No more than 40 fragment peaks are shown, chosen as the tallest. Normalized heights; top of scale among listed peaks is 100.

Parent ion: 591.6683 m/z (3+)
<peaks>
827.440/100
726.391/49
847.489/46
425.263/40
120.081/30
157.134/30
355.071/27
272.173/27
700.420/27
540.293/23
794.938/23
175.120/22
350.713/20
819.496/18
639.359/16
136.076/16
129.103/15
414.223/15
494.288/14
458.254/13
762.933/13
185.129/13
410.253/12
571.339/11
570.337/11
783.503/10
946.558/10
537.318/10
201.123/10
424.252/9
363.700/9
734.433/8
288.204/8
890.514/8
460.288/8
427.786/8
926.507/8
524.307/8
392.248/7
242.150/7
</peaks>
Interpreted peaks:
175.12: y1
288.20: y2
425.26: y3
540.29: y4
639.36: y5
726.39: y6
363.70: y6(2+)
827.44: y7
414.22: y7(2+)
926.51: y8
794.94: y13(2+)
185.13: b2
700.42: b6
350.71: b6(2+)
847.49: b7
424.25: b7(2+)
946.56: b8
524.31: b9(2+)
157.13: a2
819.50: a7
570.34: precursor-64(3+)
201.12: int. VT
120.08: imm F
Best hit: ALLRVM(ox)FVTSVDHLR
Conf.: 99%
Mods: oxidation on M6
Elemental formula: C79H133N23O21S
Share of listed intensity explained: 72%
Bond coverage: 10 of 14
Source protein: Protocadherin-12 (PCDH12, Q9NPG4)
Position in protein: 689-703
Neutral mass: 1771.983 Da
Order not shown by the fragments: A1-L2, L3-M6

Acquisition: Taxon: Homo sapiens. Proteolysis was carried out with trypsin. Frag. method: HCD.